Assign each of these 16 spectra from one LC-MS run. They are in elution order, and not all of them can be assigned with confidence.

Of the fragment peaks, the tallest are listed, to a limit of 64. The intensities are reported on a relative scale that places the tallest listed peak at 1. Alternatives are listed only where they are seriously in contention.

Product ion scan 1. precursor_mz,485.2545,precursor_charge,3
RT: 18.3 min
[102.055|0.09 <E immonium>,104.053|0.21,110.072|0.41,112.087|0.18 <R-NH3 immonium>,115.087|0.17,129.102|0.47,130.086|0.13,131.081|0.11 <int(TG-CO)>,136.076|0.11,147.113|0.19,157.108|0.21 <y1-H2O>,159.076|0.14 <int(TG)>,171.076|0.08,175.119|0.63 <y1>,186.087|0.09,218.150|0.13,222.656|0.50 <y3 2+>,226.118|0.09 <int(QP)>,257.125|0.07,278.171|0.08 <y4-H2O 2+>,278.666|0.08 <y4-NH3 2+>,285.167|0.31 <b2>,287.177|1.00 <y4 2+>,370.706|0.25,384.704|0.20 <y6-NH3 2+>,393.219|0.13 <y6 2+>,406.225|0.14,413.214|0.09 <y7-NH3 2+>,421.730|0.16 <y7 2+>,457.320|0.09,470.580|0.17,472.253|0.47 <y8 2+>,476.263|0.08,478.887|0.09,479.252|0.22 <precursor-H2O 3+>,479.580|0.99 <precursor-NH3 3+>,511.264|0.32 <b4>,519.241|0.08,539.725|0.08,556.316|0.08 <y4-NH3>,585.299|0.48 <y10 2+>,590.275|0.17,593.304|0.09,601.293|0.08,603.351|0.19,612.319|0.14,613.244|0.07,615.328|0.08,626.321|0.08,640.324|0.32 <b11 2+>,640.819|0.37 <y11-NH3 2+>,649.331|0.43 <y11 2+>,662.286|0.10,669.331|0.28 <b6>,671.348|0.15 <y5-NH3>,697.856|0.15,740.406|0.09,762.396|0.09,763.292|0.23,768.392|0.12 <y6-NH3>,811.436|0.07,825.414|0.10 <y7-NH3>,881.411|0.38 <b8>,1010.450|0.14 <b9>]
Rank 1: RQPETGPDELRR
Confidence: near certain, 99%
Modifications: none
Precursor error: -1.1 ppm
Share of listed intensity explained: 66%
Order not shown by the fragments: P3-E4, P7-D8, L10-R11

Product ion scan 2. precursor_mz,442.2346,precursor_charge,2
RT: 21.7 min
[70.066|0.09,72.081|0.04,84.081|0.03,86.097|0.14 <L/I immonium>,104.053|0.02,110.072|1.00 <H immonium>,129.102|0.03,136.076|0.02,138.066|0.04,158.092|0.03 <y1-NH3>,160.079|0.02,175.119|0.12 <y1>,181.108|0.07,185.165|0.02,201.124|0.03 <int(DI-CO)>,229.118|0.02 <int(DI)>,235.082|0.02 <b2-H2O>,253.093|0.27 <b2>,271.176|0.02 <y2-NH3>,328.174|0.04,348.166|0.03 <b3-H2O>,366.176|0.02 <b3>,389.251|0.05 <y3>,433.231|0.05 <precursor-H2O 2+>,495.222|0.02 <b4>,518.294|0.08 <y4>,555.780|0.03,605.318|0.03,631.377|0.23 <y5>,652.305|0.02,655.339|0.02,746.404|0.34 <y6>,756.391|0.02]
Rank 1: HDIETLR
Confidence: near certain, 99%
Modifications: none
Precursor error: -1.5 ppm
Share of listed intensity explained: 82%
Order not shown by the fragments: T5-L6

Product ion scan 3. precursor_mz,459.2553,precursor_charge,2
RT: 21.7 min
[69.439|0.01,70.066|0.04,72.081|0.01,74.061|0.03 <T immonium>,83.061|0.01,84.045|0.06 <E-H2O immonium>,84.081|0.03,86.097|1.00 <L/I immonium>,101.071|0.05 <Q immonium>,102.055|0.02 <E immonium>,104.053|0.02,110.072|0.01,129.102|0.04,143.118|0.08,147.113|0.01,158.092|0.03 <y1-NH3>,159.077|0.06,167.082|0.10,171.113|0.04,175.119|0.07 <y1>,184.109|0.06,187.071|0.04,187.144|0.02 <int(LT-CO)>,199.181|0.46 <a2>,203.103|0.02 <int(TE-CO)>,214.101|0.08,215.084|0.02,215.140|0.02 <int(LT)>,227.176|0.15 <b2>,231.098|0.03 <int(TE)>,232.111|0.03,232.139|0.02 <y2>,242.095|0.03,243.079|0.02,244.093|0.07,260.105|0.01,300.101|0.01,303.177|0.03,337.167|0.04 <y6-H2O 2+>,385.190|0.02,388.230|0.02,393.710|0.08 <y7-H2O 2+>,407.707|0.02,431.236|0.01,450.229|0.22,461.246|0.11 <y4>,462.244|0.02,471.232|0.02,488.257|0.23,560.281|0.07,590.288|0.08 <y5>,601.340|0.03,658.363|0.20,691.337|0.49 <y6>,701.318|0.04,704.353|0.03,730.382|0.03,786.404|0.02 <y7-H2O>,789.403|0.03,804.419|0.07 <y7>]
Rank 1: LLTETQGR
Confidence: near certain, 99%
Modifications: none
Precursor error: -1.9 ppm
Share of listed intensity explained: 60%
Order not shown by the fragments: T5-Q6
Another precursor seems to contribute: QMGLGQQR/2 at m/z 459.23, with 260.105 b2, 303.177 y2, 431.236 y3, 488.257 y4, 601.340 y5, 658.363 y6, 789.403 y7

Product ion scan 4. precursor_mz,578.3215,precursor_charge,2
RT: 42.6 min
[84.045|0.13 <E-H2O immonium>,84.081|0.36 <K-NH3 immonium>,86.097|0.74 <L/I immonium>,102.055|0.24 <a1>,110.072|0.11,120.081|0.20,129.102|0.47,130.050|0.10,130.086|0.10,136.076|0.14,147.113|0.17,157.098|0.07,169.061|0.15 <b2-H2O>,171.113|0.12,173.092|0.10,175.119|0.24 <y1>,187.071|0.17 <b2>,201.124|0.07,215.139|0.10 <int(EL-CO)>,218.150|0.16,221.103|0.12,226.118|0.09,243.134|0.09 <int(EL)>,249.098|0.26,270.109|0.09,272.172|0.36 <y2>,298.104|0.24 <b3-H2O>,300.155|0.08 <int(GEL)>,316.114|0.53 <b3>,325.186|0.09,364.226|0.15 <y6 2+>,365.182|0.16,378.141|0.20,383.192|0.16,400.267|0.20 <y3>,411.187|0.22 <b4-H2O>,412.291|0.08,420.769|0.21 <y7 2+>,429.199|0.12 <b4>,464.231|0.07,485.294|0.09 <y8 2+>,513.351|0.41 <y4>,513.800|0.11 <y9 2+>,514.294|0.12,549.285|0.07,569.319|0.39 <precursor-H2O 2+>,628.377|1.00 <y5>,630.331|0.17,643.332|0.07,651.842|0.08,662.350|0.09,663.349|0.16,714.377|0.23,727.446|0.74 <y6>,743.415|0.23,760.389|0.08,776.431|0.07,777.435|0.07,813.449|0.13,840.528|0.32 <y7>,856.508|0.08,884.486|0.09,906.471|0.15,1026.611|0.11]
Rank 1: EGELVDLKPR
Confidence: near certain, 99%
Modifications: none
Precursor error: -0.9 ppm
Share of listed intensity explained: 59%
Order not shown by the fragments: none

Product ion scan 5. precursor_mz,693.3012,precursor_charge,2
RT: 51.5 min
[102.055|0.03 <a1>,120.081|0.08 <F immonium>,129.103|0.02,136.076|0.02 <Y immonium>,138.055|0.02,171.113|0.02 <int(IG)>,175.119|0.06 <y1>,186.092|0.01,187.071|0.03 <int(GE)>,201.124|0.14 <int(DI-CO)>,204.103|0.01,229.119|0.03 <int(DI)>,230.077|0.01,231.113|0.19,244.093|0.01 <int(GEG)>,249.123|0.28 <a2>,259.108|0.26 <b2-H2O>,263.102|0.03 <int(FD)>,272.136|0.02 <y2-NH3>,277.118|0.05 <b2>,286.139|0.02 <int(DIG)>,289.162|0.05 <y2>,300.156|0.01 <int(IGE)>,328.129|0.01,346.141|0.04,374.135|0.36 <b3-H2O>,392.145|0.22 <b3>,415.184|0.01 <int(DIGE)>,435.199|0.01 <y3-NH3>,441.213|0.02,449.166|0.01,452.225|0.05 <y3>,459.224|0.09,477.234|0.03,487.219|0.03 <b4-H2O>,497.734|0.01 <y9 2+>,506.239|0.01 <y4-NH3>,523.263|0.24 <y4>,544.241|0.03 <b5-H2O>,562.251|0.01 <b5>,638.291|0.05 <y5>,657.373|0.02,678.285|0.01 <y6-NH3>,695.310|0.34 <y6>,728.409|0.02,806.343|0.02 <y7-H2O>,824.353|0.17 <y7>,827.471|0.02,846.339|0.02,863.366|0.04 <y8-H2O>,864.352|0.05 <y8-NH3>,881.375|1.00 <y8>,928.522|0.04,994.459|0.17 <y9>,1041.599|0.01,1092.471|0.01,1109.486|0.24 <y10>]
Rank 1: EFDIGEGDAYNR
Confidence: toss-up, 60%
Other possibilities: EFDLGEGDAYNR (long shot, 35%)
These differ only by I and L, which have the same mass.

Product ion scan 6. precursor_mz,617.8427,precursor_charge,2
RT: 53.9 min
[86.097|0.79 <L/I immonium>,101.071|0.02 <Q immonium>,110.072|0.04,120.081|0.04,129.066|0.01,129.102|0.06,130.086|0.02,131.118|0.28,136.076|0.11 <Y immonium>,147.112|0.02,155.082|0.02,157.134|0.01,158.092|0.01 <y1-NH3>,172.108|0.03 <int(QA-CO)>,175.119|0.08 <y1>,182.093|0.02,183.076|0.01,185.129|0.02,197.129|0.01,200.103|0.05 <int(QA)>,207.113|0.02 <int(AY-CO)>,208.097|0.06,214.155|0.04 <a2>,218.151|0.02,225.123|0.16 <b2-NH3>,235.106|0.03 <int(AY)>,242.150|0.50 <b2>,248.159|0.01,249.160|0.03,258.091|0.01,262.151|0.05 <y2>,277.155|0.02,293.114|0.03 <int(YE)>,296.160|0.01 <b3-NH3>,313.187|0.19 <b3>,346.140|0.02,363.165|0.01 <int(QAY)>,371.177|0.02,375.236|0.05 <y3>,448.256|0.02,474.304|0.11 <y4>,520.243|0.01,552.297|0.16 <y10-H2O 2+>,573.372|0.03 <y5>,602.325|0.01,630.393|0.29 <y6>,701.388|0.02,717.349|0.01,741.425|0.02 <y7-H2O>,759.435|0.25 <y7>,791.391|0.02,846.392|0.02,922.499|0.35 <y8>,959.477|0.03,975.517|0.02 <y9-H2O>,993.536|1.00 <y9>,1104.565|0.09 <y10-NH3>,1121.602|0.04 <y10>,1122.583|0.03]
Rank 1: IQAYEGVVISR
Confidence: near certain, 99%
Modifications: none
Precursor error: -0.7 ppm
Share of listed intensity explained: 83%
Order not shown by the fragments: none

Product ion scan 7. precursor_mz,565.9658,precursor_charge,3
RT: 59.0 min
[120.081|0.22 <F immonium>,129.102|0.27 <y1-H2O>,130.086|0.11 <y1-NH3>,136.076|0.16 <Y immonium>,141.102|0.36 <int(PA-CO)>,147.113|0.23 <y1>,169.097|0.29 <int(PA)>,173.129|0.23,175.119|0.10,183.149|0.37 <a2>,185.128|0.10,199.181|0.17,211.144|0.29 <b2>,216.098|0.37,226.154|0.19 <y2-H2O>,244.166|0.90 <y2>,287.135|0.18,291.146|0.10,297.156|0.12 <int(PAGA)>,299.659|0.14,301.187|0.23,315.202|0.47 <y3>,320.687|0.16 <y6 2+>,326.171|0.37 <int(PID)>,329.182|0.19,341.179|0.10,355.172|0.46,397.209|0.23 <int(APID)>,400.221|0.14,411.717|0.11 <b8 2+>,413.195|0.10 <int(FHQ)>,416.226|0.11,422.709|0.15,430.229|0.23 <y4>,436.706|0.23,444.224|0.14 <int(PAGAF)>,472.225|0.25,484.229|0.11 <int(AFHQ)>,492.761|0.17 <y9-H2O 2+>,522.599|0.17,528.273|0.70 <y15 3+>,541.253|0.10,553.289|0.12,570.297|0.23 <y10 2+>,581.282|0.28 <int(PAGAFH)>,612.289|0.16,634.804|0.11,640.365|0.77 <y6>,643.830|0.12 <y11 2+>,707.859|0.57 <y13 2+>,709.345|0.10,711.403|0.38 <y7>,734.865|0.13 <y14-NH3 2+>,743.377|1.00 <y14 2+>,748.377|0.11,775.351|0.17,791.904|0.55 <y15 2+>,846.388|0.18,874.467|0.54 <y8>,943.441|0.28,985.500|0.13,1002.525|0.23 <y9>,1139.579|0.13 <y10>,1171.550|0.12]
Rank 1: LPAGAFHQYAPIDAPK
Confidence: near certain, 99%
Modifications: none
Precursor error: -1.5 ppm
Share of listed intensity explained: 69%
Order not shown by the fragments: G4-A5, P11-I12

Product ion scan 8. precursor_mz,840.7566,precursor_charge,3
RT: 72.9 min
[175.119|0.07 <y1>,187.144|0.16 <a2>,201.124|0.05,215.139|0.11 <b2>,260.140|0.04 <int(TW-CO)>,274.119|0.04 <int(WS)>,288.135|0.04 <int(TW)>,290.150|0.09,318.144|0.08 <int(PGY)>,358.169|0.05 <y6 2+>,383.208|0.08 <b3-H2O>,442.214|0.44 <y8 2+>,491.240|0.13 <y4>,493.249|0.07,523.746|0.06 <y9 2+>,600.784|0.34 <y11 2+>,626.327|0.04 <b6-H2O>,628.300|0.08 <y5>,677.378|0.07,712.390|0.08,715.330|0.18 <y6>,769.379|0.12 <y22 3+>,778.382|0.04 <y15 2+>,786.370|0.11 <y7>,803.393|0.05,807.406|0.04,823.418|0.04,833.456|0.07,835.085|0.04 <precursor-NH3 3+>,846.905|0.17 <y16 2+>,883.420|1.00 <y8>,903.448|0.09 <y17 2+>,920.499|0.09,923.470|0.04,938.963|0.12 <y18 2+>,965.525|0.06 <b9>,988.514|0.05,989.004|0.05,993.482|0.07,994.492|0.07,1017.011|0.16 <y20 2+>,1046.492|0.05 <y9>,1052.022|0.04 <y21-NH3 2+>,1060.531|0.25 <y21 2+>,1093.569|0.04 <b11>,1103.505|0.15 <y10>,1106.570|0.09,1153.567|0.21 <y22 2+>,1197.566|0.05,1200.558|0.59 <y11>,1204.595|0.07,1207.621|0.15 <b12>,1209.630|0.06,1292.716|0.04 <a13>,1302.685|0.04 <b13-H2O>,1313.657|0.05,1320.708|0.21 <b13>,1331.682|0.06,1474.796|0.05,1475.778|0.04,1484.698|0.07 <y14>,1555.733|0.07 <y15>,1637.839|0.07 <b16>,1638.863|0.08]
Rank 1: LTWSGVALHAGNLPGYPASHGC(cam)VR
Confidence: near certain, 99%
Modifications: carbamidomethylation on C22
Precursor error: -0.5 ppm
Share of listed intensity explained: 79%
Order not shown by the fragments: L1-T2, G5-V6, G21-V23

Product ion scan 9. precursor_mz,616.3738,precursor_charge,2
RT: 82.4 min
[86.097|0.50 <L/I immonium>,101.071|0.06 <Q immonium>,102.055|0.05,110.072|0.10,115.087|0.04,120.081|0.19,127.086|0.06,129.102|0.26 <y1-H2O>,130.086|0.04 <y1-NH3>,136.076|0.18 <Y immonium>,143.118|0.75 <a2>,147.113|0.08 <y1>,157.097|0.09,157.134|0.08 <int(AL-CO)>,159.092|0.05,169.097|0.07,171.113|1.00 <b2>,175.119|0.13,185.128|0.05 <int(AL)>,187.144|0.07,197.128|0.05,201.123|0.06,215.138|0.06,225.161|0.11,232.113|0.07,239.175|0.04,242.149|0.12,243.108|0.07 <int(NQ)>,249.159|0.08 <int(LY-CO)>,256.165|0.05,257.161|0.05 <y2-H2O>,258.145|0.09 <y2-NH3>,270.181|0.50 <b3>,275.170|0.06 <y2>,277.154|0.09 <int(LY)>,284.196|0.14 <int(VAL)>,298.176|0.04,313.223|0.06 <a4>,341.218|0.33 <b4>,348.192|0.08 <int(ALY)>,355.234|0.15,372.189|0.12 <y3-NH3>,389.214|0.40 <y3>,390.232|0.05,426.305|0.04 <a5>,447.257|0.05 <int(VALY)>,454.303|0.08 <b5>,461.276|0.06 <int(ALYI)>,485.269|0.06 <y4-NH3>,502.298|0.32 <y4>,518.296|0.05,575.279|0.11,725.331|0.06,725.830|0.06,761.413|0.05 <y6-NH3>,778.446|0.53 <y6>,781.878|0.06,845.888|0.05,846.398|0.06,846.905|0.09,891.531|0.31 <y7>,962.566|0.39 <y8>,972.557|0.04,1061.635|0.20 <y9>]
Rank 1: AVVALYILNQK
Confidence: near certain, 99%
Modifications: none
Precursor error: -0.5 ppm
Share of listed intensity explained: 76%
Order not shown by the fragments: A1-V2, Y6-I7

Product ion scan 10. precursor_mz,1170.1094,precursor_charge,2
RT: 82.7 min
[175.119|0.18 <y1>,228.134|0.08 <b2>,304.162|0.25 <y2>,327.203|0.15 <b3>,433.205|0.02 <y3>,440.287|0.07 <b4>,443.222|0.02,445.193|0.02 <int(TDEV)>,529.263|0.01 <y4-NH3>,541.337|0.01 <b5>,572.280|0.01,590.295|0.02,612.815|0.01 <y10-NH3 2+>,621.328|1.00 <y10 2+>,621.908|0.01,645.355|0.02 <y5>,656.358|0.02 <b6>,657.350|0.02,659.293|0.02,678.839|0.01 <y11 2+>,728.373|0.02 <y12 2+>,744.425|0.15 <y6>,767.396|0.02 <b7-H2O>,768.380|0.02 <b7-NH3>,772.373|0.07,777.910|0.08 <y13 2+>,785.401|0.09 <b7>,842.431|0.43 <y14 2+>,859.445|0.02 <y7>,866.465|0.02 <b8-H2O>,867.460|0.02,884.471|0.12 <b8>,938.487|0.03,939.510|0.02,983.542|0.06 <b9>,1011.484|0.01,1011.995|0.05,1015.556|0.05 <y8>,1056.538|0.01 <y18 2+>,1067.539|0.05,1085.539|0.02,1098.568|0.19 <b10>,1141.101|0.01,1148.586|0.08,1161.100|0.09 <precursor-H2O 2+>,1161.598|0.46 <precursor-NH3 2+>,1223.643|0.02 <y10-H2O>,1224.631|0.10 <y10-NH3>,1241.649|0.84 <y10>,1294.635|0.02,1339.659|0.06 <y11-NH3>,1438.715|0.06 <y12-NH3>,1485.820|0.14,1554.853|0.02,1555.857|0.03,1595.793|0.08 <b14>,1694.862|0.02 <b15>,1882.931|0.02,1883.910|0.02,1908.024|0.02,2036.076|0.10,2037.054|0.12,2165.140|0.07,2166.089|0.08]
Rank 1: NLVLTDEVVDPERDVVLEER
Confidence: near certain, 99%
Modifications: none
Precursor error: +1.1 ppm
Share of listed intensity explained: 82%
Order not shown by the fragments: N1-L2, P11-E12, V16-L17

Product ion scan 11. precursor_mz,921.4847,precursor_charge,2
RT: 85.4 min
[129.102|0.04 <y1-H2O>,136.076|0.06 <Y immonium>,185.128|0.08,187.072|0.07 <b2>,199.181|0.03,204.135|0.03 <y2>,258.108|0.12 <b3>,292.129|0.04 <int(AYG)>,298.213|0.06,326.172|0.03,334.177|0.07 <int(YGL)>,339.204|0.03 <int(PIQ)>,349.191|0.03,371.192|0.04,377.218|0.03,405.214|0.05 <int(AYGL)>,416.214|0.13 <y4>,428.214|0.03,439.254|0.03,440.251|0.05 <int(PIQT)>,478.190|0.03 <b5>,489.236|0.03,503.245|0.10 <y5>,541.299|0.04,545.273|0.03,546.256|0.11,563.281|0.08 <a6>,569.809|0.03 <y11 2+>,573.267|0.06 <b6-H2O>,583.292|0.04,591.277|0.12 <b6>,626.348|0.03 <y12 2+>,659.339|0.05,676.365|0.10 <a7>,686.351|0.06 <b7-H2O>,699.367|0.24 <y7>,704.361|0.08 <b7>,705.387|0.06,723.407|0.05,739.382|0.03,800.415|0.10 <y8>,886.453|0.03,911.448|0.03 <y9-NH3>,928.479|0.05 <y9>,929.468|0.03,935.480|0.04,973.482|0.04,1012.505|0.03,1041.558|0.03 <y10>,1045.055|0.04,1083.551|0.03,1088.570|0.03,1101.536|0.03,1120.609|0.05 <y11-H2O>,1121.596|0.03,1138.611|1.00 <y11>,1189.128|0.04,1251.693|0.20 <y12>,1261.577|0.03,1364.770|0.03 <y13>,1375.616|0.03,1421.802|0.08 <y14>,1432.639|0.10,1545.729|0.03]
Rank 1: GEAYGLLPIQTPVSPDGK
Confidence: near certain, 99%
Modifications: none
Precursor error: -1.2 ppm
Share of listed intensity explained: 70%
Order not shown by the fragments: G1-E2, P12-V13, P15-D16, G17-K18

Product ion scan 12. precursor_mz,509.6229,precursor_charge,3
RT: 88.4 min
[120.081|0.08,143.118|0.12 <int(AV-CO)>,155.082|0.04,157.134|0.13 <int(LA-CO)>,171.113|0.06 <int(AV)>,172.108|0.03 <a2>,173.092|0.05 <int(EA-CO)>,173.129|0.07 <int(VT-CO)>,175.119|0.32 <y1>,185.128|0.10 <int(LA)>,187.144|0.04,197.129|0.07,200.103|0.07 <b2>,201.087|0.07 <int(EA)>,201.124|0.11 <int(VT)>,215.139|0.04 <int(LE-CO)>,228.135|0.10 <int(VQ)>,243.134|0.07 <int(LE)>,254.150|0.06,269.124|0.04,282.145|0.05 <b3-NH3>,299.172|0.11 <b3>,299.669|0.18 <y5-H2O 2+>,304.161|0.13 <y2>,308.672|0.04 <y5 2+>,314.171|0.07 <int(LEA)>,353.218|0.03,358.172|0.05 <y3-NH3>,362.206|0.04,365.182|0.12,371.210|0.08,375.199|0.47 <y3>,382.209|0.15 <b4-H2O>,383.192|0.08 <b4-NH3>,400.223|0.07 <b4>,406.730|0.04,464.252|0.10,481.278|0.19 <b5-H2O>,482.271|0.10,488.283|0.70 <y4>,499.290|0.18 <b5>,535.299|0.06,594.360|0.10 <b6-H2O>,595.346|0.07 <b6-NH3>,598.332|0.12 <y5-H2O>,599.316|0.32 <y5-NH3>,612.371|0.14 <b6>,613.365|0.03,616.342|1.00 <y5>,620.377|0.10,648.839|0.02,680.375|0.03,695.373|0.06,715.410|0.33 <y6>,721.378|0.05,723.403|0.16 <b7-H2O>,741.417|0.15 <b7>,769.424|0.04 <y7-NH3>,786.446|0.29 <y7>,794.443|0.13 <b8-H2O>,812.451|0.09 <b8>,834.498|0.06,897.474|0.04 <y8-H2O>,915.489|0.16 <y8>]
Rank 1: QAVTVLEAVQLAER
Confidence: near certain, 99%
Modifications: none
Precursor error: +0.3 ppm
Share of listed intensity explained: 85%
Order not shown by the fragments: Q1-A2

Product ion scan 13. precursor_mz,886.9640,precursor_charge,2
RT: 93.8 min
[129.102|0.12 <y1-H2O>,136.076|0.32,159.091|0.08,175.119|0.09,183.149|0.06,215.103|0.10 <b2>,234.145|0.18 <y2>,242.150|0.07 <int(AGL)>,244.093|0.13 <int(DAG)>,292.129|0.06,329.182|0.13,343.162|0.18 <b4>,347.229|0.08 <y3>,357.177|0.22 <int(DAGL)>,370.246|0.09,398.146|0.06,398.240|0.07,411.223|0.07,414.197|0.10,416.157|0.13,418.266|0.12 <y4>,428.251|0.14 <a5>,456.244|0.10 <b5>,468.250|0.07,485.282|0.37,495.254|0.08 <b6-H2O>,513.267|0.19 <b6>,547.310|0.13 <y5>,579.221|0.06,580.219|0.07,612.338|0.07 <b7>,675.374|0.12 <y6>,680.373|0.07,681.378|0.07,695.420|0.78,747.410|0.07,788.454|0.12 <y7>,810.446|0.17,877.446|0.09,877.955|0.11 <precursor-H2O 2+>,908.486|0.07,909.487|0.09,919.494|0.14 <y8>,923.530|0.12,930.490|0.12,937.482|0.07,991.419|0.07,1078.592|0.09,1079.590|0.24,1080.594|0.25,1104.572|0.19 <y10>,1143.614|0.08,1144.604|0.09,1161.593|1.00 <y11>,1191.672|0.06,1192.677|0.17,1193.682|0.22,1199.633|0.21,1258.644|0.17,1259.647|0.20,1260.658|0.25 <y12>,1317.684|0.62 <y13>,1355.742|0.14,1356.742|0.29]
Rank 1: VDAGLGVGGQMLQEALSK
Confidence: near certain, 99%
Modifications: none
Precursor error: -0.2 ppm
Share of listed intensity explained: 43%
Order not shown by the fragments: V1-D2, A3-G4, G9-Q10, S17-K18

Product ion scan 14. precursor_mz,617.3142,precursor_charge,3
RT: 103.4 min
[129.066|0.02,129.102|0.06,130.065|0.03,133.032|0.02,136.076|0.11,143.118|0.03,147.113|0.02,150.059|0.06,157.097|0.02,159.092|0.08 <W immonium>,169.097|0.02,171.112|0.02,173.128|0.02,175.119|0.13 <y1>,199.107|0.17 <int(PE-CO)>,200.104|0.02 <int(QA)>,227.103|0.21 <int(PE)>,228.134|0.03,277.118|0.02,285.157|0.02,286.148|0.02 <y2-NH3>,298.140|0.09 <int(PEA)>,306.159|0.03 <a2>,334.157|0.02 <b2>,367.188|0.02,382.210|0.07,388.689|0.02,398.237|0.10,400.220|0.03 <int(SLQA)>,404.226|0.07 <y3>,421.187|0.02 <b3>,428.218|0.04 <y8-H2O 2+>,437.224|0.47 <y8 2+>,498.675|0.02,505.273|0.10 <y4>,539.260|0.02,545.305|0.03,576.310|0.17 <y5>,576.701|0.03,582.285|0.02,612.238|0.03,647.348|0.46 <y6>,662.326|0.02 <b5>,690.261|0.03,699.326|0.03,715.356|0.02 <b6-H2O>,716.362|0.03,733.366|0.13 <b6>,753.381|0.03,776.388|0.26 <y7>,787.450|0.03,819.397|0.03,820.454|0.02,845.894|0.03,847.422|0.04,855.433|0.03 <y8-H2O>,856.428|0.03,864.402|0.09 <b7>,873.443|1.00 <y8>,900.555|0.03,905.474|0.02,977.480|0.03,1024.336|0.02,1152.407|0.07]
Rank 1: WFSLQAMIPEAATTQR
Confidence: near certain, 99%
Modifications: none
Precursor error: +0.8 ppm
Share of listed intensity explained: 73%
Order not shown by the fragments: W1-F2, L4-Q5, T14-Q15

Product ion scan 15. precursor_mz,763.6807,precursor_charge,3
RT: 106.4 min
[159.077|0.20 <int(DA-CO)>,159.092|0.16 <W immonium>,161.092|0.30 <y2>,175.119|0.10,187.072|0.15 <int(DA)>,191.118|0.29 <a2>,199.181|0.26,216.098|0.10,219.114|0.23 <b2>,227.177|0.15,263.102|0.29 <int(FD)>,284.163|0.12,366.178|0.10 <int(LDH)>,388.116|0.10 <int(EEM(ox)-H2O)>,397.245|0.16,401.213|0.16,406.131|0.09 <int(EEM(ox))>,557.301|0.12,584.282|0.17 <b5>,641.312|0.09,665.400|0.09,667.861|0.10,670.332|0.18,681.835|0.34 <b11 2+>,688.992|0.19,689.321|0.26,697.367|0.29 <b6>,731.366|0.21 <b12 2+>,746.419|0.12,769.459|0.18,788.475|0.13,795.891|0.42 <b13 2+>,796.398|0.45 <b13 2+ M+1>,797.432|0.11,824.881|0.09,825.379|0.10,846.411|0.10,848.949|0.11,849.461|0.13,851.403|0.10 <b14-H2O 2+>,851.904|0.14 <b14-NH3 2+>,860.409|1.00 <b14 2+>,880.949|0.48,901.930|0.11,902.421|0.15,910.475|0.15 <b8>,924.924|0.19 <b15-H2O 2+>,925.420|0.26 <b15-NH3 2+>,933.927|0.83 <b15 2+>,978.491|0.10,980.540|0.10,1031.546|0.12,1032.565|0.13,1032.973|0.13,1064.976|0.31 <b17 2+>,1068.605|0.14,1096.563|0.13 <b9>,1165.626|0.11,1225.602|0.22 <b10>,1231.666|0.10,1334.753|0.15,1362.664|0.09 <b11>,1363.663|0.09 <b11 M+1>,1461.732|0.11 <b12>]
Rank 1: AFLDHLVNWEHVEEM(ox)FDAA
Confidence: near certain, 99%
Modifications: oxidation on M15
Precursor error: -0.2 ppm
Share of listed intensity explained: 60%
Order not shown by the fragments: A1-F2, L3-H5, V7-N8, F16-D17

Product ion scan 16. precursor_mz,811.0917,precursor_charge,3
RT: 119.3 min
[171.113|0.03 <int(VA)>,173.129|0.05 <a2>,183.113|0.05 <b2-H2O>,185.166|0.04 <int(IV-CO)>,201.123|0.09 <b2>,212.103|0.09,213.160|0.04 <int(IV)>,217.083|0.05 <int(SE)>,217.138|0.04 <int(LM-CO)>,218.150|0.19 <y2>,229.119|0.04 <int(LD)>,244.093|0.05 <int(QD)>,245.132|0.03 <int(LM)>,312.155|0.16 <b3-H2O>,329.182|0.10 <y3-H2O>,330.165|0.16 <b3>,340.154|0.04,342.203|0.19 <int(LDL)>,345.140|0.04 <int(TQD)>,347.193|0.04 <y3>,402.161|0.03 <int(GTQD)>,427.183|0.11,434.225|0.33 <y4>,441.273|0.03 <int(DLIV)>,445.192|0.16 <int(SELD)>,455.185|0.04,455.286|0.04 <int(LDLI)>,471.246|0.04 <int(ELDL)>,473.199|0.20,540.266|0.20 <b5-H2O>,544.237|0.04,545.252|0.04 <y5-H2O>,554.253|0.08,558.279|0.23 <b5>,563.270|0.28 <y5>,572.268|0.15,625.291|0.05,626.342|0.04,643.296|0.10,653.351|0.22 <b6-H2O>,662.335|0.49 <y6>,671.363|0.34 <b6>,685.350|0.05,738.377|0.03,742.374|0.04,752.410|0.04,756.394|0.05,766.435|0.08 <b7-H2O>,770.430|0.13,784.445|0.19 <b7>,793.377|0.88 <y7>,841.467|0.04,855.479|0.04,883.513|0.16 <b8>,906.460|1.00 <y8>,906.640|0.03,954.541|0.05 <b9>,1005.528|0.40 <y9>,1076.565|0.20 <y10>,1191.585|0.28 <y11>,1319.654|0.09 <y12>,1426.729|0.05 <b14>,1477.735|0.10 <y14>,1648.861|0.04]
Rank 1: LSELDLIVAGTQDAVLMVESEAK
Confidence: very likely, 95%
Modifications: none
Precursor error: -1.3 ppm
Share of listed intensity explained: 84%
Order not shown by the fragments: L1-S2, L4-D5, G10-T11, A22-K23

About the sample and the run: Species of origin: Methylocystis hydrogenophila. Cell pellets lysed by sonication in 2% sodium deoxycholate with TCEP at 95 °C, alkylated with iodoacetamide, digested with LysC and trypsin, SDC removed with TFA, C18 desalted; label-free LC-MS/MS on Q Exactive. Conditions of this sample: strain: SC2; material: cells. Proteolysis was carried out with trypsin. The experiment used Q Exactive as its mass spectrometer.